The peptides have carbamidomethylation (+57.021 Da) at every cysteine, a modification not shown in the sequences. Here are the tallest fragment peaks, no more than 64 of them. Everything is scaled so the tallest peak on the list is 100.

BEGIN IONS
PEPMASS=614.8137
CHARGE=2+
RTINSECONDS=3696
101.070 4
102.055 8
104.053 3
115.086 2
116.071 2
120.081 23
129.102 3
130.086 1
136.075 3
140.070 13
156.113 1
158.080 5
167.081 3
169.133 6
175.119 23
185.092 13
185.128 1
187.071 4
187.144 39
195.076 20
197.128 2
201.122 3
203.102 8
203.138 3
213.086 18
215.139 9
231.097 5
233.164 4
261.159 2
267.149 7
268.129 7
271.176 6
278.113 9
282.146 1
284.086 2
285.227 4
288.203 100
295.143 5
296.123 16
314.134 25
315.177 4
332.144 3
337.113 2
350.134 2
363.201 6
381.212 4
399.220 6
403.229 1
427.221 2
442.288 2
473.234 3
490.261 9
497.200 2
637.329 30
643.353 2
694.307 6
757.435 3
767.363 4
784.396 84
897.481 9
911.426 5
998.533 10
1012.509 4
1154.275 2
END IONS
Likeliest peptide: ETTIFFSDIR
Confidence in the match: 99%
Modified residues: none
Elemental formula: C56H85N13O18
Monoisotopic mass: 1227.6136 Da
Precursor error: -0.6 ppm
Share of listed intensity explained: 72%
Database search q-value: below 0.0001
Ions assigned:
102.055,a1
120.081,Imm-F
175.119,y1
187.144,int TI-CO
197.128,int TI-H2O
203.102,a2
213.086,b2-H2O
215.139,int TI
231.097,b2
233.164,int IF-CO
261.159,int IF
267.149,int FF-CO
271.176,y2-NH3
288.203,y2
295.143,int FF
314.134,b3-H2O
332.144,b3
350.134,int FSD
403.229,y3
427.221,b4-H2O
473.234,y4-NH3
490.261,y4
497.200,int FFSD
637.329,y5
767.363,y6-NH3
784.396,y6
897.481,y7
998.533,y8

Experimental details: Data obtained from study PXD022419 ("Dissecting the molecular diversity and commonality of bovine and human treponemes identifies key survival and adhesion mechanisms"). Sample details: material: cell pellet. The proteins underwent trypsin digestion. Measured on Q Exactive.